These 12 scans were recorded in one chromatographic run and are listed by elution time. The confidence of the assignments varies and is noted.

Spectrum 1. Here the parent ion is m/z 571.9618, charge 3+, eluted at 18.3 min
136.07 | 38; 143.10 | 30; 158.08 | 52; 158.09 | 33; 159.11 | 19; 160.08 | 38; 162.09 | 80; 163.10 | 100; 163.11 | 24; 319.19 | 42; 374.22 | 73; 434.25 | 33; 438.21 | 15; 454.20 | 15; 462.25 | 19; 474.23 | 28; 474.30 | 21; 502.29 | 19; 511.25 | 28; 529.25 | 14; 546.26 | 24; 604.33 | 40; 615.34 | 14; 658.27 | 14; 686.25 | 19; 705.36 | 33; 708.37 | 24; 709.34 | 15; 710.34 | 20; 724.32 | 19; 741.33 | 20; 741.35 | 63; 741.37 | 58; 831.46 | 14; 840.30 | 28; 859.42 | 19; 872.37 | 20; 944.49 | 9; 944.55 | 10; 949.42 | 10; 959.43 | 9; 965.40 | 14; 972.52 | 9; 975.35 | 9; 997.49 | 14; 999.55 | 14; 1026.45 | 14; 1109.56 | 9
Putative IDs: no peptide assigned

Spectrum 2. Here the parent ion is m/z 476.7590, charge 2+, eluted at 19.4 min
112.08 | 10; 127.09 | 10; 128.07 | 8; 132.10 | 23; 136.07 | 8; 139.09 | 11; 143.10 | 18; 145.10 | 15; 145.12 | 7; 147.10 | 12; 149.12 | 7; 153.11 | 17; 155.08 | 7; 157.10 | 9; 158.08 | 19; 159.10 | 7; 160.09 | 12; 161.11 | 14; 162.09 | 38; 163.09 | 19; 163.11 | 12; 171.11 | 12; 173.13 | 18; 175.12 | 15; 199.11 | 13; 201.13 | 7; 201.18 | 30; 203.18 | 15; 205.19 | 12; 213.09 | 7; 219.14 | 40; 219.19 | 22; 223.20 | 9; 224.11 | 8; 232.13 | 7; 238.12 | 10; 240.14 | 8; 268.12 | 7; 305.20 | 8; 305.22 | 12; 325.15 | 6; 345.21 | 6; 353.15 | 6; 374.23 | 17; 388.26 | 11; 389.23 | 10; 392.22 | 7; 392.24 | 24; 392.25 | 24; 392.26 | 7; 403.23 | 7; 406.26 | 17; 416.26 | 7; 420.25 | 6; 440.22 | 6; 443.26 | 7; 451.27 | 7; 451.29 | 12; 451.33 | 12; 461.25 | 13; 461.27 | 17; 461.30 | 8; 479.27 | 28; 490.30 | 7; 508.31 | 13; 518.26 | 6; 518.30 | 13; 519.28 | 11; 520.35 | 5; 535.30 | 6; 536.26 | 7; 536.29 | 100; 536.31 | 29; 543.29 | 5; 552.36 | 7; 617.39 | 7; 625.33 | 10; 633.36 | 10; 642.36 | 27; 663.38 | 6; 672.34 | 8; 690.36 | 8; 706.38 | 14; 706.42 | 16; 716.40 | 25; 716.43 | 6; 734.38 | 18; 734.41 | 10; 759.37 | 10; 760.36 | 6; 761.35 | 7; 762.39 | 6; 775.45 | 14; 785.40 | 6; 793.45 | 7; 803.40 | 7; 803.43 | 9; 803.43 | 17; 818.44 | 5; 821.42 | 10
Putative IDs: no confident match

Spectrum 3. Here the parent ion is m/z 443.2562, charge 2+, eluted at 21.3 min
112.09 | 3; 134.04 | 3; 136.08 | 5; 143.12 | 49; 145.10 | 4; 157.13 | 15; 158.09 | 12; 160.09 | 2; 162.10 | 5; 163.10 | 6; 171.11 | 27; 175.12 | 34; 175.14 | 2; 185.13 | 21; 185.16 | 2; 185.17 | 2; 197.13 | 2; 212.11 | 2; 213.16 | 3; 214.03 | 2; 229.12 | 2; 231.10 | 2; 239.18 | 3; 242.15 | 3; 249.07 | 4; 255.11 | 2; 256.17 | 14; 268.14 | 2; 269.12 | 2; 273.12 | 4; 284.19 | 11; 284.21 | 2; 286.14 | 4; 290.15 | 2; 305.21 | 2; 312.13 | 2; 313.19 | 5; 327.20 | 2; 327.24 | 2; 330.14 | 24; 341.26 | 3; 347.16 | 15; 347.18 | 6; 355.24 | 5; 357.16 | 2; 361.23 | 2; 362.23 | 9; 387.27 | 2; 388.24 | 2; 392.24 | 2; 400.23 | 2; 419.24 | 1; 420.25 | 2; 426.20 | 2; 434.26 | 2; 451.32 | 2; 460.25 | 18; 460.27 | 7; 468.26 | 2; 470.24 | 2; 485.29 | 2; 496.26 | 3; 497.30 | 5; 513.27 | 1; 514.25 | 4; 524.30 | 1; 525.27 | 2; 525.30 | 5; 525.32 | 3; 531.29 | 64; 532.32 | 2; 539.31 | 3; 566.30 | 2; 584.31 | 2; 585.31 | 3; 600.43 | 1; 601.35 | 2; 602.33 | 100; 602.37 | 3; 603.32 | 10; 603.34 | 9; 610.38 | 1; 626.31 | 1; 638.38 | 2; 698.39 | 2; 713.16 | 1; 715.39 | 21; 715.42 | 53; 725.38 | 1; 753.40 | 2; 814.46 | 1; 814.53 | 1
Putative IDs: no confident match

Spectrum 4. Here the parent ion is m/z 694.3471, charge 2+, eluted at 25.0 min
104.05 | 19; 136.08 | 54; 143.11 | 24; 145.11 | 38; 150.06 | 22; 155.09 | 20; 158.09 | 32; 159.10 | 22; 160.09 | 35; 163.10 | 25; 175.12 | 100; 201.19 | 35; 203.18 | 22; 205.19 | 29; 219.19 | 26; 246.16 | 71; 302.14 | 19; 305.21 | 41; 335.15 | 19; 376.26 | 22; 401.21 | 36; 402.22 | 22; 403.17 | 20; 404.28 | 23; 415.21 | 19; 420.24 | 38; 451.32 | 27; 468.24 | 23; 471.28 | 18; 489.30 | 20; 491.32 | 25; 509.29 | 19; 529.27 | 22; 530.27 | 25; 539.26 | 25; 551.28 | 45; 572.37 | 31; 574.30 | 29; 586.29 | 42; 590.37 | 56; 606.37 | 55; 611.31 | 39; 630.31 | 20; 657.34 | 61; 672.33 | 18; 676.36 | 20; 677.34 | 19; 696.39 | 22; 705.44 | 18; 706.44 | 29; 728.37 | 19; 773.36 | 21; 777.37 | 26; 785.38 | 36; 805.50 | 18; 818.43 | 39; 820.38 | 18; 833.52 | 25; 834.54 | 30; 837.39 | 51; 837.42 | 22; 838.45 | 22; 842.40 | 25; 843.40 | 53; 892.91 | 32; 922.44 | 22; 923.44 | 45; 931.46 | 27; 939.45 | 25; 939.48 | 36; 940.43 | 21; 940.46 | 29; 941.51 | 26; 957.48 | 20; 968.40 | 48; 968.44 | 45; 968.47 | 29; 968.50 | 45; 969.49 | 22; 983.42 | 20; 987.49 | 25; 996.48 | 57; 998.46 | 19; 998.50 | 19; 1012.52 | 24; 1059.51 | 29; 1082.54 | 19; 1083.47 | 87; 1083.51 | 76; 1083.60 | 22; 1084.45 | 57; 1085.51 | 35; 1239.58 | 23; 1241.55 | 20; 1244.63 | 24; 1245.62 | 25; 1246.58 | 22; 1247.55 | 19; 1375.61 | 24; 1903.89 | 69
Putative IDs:
1. [iTRAQ8plex]-DMPETSFTR - possible, 50%
Assignments:
ion	m/z
y1+	175.12
b2+	551.28
y8+	968.44
whole tag	305.21
y5+	611.31
b1+	420.24
b4+	777.37
y7+	837.42
imm. M	104.05
y7-NH3+	820.38

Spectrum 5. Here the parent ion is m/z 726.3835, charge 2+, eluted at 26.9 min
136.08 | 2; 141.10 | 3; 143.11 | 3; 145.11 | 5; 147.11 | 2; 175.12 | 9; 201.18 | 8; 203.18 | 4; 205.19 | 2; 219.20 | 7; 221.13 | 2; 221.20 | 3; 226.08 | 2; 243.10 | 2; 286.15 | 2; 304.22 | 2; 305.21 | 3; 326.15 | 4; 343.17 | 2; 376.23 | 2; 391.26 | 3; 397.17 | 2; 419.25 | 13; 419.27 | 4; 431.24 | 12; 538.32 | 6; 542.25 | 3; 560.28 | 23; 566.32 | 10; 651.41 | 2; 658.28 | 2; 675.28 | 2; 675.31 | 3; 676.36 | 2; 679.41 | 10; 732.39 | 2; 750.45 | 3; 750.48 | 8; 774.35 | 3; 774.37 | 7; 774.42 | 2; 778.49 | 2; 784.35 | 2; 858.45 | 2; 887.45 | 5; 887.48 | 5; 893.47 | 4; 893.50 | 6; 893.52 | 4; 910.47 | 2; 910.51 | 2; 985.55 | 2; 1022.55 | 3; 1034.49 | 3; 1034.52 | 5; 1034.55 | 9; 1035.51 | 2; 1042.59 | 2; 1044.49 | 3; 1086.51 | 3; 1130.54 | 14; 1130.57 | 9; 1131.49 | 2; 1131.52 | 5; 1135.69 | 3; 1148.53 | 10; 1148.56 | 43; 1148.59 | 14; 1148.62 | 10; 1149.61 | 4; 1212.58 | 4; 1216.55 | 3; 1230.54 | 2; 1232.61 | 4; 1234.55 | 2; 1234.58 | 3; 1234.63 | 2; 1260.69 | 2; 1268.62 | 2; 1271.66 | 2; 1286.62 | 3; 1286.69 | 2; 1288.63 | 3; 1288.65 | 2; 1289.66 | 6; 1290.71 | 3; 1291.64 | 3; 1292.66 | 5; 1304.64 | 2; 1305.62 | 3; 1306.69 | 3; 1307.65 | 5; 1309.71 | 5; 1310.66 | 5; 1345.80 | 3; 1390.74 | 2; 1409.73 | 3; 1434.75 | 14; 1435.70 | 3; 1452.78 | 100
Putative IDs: no peptide assigned

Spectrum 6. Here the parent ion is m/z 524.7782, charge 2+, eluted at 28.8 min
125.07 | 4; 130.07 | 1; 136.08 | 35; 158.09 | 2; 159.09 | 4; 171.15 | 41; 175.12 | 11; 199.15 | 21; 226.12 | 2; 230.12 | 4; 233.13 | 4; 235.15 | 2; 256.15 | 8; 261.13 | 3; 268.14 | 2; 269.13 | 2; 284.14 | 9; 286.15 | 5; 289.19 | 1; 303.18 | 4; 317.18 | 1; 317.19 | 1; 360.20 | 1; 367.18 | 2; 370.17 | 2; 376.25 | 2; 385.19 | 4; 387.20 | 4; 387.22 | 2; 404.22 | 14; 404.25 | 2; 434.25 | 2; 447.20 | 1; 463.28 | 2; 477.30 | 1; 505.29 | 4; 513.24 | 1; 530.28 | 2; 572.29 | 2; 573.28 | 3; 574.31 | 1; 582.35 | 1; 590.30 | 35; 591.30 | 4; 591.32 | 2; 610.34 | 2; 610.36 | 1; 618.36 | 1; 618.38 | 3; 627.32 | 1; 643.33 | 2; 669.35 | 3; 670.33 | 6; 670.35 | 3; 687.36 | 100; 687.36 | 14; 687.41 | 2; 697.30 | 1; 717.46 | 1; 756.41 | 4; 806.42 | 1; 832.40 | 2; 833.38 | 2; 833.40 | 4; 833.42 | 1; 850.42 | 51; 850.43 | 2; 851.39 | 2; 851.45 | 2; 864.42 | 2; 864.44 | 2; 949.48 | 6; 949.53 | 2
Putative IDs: no confident match

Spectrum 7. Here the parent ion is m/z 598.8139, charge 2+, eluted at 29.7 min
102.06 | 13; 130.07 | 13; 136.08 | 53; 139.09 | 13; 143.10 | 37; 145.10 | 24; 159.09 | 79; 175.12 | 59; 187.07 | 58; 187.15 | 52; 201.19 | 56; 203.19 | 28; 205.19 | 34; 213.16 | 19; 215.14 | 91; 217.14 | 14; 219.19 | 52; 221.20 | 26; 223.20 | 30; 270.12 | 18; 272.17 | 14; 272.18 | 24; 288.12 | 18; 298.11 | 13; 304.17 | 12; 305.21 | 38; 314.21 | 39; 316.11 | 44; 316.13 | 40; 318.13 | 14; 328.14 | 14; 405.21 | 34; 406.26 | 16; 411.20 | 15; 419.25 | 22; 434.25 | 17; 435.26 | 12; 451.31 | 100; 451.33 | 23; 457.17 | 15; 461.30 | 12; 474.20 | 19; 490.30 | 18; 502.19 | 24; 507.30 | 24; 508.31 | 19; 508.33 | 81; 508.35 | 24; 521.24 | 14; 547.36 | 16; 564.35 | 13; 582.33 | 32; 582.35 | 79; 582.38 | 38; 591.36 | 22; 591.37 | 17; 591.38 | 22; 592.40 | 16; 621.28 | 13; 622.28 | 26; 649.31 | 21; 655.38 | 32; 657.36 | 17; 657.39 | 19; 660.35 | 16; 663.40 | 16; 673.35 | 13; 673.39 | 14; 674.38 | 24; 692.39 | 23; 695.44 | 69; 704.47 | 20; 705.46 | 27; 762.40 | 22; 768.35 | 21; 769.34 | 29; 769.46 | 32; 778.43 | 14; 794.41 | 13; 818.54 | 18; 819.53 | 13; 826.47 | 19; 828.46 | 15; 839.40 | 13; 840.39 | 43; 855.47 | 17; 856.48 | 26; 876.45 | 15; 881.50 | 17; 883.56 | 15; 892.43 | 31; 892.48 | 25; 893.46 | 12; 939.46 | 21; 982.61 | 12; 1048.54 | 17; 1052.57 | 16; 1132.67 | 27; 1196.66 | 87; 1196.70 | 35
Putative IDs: unidentified

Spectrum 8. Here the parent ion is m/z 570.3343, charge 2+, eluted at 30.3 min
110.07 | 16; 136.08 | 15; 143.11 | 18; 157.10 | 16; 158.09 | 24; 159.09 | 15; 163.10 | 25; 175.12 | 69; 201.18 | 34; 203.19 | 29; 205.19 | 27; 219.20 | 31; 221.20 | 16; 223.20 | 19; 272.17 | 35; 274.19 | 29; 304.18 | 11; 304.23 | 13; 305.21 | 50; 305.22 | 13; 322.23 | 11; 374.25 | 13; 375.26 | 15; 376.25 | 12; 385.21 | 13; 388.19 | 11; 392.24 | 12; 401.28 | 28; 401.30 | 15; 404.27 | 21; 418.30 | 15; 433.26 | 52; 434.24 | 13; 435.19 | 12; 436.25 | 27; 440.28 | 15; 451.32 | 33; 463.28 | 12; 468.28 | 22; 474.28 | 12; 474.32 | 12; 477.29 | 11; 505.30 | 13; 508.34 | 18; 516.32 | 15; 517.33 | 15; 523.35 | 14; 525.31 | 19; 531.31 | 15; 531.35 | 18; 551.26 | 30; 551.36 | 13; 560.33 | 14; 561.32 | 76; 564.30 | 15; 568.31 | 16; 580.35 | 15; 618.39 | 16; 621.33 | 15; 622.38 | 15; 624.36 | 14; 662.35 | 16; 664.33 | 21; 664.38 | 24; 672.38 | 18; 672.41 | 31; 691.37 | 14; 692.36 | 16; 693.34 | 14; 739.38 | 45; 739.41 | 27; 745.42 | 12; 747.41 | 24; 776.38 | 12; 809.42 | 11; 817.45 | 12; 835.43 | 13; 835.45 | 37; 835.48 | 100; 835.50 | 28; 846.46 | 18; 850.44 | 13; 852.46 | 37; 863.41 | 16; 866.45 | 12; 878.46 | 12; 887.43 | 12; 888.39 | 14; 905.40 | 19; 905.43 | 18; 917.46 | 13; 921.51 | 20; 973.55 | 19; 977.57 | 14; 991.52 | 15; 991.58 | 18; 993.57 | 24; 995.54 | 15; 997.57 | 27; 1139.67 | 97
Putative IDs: unknown

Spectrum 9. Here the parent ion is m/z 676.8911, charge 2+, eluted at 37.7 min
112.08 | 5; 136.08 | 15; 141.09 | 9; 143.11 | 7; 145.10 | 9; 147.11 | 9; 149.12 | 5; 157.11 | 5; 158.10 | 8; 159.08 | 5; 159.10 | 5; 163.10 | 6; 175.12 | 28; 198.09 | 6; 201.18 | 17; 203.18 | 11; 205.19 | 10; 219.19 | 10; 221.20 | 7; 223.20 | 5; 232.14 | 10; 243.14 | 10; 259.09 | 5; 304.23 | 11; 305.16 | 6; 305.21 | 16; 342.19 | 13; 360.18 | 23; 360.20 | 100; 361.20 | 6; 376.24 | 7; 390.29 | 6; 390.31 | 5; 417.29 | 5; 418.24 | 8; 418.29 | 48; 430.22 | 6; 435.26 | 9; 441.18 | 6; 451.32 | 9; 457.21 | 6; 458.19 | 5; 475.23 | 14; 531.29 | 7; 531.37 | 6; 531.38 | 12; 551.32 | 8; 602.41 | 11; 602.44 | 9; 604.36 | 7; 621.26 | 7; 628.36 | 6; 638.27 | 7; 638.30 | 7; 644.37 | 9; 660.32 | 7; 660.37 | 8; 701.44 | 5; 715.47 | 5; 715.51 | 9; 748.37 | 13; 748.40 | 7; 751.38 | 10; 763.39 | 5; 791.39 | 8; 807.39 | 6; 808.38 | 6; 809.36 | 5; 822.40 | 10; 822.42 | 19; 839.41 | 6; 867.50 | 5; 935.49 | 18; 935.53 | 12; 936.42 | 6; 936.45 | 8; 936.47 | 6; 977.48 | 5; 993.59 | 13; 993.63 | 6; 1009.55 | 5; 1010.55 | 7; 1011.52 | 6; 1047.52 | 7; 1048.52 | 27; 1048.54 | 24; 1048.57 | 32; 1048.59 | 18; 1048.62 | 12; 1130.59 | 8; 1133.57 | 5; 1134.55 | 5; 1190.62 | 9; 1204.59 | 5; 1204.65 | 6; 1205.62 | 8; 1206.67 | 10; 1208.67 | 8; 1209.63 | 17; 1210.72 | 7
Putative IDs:
1. [iTRAQ8plex]-IIALPHDNR - possible, 50%
Assignments:
ion	m/z
b1+	418.29
y1+	175.12
y7+	822.42
y8+	935.49
whole tag	305.21
b2+	531.38
b3+	602.41
y6+	751.38
b4+	715.51
y5+	638.30
a1+	390.31
y1-H2O+	157.11

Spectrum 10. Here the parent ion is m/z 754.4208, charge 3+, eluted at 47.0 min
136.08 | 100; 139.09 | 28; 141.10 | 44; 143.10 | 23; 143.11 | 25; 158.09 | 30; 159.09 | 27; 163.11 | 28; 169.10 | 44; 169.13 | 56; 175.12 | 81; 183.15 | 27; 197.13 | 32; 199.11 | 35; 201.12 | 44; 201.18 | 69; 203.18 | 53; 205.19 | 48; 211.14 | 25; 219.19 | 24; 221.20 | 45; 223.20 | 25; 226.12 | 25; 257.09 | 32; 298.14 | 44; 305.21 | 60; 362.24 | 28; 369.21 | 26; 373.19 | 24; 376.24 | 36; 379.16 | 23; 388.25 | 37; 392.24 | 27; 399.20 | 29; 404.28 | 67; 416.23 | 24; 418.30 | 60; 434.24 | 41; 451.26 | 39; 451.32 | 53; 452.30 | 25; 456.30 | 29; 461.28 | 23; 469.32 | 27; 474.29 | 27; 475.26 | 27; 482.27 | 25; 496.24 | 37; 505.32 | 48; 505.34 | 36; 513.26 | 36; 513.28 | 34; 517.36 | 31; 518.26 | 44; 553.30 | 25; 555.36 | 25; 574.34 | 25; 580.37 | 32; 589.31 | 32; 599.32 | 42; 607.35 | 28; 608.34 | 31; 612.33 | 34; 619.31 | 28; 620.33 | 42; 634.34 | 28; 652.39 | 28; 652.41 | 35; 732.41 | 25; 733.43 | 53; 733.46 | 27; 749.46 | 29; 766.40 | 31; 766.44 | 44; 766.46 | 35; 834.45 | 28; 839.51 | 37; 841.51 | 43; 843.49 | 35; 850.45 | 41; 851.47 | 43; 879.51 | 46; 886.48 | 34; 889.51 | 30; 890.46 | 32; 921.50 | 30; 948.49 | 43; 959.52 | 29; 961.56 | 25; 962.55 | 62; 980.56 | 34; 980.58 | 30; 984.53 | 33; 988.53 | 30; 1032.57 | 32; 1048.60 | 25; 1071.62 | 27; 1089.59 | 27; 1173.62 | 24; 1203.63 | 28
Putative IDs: no reliable match

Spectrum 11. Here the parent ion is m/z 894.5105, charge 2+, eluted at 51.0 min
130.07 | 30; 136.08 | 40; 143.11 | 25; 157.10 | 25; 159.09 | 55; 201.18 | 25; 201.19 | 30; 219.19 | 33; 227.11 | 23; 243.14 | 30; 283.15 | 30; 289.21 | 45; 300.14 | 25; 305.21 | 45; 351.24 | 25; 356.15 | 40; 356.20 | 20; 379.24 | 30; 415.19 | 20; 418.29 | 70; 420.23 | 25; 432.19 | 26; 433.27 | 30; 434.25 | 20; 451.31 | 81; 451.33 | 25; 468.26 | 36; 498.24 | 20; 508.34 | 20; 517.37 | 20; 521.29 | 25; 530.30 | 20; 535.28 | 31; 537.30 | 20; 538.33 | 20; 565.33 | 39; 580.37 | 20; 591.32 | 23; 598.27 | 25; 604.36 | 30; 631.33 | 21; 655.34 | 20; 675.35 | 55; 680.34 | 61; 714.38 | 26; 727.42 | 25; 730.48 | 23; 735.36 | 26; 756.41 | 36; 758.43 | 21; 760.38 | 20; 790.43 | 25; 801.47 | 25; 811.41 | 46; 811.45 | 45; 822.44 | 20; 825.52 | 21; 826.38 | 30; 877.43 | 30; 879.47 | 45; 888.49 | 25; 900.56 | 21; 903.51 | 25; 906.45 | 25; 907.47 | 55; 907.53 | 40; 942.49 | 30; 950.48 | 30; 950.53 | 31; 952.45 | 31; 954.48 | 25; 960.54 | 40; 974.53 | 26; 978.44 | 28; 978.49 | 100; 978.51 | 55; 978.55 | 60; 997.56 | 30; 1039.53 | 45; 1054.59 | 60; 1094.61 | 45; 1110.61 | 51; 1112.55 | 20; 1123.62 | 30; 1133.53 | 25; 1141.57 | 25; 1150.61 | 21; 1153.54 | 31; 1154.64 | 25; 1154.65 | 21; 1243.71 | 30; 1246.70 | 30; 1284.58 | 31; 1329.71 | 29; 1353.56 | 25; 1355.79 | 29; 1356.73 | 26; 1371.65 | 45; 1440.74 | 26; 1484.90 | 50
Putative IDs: not identified

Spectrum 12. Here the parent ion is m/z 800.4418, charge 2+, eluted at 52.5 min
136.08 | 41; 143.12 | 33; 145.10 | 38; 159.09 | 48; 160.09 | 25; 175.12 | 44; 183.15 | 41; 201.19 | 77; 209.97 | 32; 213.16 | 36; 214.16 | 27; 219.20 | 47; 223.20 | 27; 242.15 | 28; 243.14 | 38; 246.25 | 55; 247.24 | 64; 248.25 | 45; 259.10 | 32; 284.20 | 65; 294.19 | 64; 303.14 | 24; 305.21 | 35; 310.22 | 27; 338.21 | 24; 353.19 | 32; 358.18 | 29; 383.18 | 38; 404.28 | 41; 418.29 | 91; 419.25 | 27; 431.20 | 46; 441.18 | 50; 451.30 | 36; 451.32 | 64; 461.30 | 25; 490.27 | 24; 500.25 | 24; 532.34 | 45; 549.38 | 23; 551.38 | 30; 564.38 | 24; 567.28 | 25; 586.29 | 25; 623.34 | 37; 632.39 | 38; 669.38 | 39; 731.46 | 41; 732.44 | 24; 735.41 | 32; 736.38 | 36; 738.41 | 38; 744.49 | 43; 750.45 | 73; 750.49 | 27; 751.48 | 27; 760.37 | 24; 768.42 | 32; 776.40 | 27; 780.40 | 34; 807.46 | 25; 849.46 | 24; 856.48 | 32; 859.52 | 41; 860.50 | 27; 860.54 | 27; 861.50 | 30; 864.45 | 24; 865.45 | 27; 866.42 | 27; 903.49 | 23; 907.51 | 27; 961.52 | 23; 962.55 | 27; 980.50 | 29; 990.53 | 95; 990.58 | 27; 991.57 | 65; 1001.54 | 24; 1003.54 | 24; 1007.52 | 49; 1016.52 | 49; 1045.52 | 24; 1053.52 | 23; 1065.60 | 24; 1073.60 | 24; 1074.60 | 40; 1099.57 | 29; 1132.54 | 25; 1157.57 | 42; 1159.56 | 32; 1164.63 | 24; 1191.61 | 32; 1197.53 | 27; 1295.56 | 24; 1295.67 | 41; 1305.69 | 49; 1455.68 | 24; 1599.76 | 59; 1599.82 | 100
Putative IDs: no reliable match

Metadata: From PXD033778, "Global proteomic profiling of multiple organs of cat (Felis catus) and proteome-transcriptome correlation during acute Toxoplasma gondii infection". The sample material stems from Felis catus. Sample conditions: time: 7 days post-infection. Proteins were cut into peptides with trypsin. Spectrometer: TripleTOF 5600.